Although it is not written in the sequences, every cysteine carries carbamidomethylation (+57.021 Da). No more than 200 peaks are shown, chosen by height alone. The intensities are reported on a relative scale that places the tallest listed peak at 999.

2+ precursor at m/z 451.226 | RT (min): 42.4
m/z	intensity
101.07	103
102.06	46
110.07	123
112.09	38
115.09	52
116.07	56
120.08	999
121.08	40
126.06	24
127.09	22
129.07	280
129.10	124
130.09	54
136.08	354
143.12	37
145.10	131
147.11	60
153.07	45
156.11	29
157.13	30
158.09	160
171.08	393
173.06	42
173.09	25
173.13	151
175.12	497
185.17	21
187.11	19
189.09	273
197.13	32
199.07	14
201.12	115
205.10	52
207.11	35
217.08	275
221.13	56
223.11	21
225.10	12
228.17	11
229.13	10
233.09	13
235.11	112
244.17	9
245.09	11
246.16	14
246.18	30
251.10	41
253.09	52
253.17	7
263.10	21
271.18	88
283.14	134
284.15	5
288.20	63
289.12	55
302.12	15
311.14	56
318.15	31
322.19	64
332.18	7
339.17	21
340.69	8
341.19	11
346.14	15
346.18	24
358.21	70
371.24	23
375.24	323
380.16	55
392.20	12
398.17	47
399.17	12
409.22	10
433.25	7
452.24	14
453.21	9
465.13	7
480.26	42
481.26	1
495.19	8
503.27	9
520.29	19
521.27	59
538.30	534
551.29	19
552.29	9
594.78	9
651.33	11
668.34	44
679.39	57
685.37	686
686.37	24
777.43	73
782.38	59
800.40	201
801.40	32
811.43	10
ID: TDFYSLR (very strong)
PTMs: none; Molecular formula: C41H60N10O13; Explained intensity: 68%; Bond coverage: 6 of 6; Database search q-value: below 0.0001; From protein: AMP-dependent synthetase/ligase domain-containing protein (HMPREF9195_00713, A0AA87NSS9); Residues the ladder does not order: none
Fragment matches:
120.08: imm. F
685.37: y5
538.30: y4
175.12: y1
136.08: imm. Y
375.24: y3
217.08: b2
189.09: a2
800.40: y6
158.09: y1-NH3
173.13: int(SL-CO)
283.14: int(FY-CO)
201.12: int(SL)
235.11: int(DF-CO)
271.18: y2-NH3
358.21: y3-NH3
288.20: y2
521.27: y4-NH3
782.38: y6-H2O
311.14: int(FY)
380.16: int(FYS-H2O)
398.17: int(FYS)
668.34: y5-NH3
251.10: int(YS)
121.08: imm. F iso1
112.09: imm. R-NH3
801.40: y6 iso1
686.37: y5 iso1
263.10: int(DF)
223.11: int(YS-CO)
520.29: y4-H2O
346.14: b3-H2O
199.07: b2-H2O
233.09: int(YS-H2O)
399.17: int(FYS) iso1
284.15: int(FY-CO) iso1

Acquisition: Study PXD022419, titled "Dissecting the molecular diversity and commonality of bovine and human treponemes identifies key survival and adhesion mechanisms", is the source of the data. Sample details: material: cell pellet. The digestion used trypsin. Measurements were performed with Q Exactive as the instrument.